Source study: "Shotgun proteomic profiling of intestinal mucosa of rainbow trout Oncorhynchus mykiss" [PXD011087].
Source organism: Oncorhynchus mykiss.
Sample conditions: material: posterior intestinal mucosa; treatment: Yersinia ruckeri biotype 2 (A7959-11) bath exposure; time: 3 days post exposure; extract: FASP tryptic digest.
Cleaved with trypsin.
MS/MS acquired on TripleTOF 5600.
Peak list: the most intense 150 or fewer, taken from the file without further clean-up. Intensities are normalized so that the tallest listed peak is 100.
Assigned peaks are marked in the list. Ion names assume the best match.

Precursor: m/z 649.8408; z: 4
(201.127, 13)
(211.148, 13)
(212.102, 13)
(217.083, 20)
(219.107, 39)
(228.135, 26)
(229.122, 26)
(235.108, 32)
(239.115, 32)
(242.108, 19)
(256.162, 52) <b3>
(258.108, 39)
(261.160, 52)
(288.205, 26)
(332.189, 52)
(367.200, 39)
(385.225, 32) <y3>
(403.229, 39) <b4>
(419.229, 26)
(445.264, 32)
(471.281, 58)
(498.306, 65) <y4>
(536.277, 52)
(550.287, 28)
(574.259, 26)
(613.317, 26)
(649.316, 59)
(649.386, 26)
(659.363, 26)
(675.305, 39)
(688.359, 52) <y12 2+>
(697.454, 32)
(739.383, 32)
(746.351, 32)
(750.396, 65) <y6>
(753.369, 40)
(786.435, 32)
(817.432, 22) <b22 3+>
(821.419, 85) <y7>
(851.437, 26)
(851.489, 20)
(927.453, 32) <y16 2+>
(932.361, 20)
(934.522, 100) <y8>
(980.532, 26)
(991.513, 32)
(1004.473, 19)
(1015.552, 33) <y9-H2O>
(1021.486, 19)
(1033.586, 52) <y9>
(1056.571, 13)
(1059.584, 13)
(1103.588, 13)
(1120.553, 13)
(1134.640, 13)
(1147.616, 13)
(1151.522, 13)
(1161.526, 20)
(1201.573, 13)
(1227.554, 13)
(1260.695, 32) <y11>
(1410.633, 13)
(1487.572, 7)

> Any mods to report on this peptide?
No, none to report.

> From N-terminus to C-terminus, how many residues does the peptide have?
Residues: 23.

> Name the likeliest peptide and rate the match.
ALAFLVQEGYEDNIVIAHDIHTK [99%]

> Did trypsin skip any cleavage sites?
No missed cleavages.

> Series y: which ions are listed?
y3, y4, y6, y7, y8, y9, y11, y12 and y16.

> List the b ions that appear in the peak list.
b3, b4 and b22.

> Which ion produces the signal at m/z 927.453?
The annotation at m/z 927.453 is y16 2+, which stands for the last 16 residues (EGYEDNIVIAHDIHTK), charge 2+.